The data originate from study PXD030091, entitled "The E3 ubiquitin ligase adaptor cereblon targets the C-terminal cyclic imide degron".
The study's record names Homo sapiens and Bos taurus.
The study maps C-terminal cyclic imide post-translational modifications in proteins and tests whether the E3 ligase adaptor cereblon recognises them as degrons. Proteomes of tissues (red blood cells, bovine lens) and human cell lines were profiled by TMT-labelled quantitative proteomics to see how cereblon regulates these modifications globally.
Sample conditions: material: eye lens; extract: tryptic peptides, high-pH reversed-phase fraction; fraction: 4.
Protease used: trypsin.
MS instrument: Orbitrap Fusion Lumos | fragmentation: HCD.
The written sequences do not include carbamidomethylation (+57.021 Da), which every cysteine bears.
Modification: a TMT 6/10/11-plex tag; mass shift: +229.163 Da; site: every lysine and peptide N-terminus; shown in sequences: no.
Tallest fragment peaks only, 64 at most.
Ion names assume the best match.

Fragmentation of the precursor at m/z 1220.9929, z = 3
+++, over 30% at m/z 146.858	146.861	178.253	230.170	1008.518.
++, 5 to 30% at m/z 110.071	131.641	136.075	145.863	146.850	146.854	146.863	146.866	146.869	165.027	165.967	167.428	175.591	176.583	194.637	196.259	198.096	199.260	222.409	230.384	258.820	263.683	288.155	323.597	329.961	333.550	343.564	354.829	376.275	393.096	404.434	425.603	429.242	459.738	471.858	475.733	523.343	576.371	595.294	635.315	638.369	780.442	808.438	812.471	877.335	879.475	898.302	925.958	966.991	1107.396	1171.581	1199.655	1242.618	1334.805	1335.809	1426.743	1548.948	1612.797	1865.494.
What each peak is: 376.275: y1 +K; 523.343: y2 +F; 638.369: y3 +D; 1334.805: y7; 1548.948: y9 +TL; 808.438: b6; 879.475: b7 +A; 1008.518: b8 +E; 1171.581: b9 +Y; 1242.618: b10 +A; 1426.743: b12 +LA; 1612.797: b14 +AD; 925.958: b16(2+) +HT; 780.442: a6; 812.471: internal PEKLD; 110.071: Imm-H; 136.075: Imm-Y; 230.170: tag ion; 1335.809: y7 iso1
Peptide call: TISGGYAEYALAADHTVYTLPEKLDFK
Probability: 99%
Not ruled out: none close
Mods: only the fixed ones
Chemical formula: C161[13C]12H265N34[15N]3O49
Theoretical neutral mass: 3659.9696 Da
Intensity explained: 39%
Bonds covered: 13 of 26
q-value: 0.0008
Protein's organism: Bos taurus
Neutral mass: 3659.957 Da
Order not shown by the fragments: T1-Y6, L11-A12, A13-D14, H15-T16, V17-Y18, T19-L20, P21-L24